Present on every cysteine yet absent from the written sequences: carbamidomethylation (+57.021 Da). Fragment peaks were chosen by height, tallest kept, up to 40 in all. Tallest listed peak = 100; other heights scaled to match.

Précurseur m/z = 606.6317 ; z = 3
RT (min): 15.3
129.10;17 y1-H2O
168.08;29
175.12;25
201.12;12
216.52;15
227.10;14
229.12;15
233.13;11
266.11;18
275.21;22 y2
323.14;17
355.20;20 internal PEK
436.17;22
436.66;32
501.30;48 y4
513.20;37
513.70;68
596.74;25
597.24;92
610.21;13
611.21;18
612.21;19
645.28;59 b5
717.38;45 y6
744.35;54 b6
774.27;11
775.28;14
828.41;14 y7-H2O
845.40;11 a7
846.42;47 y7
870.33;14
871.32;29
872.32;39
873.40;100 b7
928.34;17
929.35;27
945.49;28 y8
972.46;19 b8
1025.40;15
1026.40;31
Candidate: TREEEVEVESEPEKK
Confidence: confident, 99%
Elemental formula: C75H124N20O32; Bond coverage: 7 of 14; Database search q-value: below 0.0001; Observed mass: 1816.873 Da; Stretches of unproven order: T1-E5, S10-E11, P12-E13

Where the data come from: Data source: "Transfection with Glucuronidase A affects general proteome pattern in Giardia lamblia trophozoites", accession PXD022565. Taxonomy: Giardia duodenalis assemblage B. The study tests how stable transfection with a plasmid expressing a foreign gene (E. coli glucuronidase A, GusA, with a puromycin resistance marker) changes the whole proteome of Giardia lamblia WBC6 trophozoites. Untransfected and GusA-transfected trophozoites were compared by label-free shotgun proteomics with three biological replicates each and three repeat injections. Recorded for this sample: strain: WBC6; material: trophozoites; genotype: wild type (untransfected); medium: modified TYI-S-33. enzyme=trypsin. Note that the data were acquired on Q Exactive HF with HCD fragmentation.